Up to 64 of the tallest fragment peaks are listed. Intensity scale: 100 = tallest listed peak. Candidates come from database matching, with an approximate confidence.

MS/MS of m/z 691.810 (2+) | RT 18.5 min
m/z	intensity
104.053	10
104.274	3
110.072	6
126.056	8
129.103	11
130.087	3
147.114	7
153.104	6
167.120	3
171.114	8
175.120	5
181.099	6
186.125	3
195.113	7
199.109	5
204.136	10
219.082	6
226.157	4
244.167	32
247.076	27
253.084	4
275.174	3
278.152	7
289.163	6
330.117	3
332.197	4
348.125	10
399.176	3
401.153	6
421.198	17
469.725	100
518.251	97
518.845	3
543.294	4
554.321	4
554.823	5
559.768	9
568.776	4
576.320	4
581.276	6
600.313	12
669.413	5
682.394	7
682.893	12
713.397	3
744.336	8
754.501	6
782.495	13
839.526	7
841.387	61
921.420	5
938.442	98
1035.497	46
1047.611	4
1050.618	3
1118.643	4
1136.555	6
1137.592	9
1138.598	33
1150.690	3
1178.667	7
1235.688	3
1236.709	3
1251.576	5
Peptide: MDTPPPYYENR
Chance of being right: 0.99
Elemental formula: C61H87N15O20S; Calculated mass: 1381.5973 Da; Bonds covered: 9 of 10; Protein: Cytochrome C (C3Y92_08220, A0A4P6HKQ0)
Assignments: 104.05 -> imm M, 167.12 -> internal PP-28, 171.11 -> internal TP-28, 175.12 -> y1, 181.10 -> internal TP-18, 195.11 -> internal PP, 199.11 -> internal TP, 219.08 -> a2, 247.08 -> b2, 289.16 -> y2, 330.12 -> b3-18, 348.13 -> b3, 421.20 -> y6^2, 469.73 -> y7^2, 518.25 -> y8^2, 559.77 -> y9-18^2, 568.78 -> y9^2, 581.28 -> y4, 744.34 -> y5, 841.39 -> y6, 921.42 -> y7-17, 938.44 -> y7, 1035.50 -> y8, 1136.56 -> y9, 1251.58 -> y10

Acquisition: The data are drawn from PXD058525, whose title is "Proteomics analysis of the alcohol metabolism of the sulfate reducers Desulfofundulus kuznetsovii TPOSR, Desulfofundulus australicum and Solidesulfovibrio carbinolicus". The peptides result from digestion with trypsin. Note that the data were acquired on Orbitrap Exploris 480 with HCD fragmentation.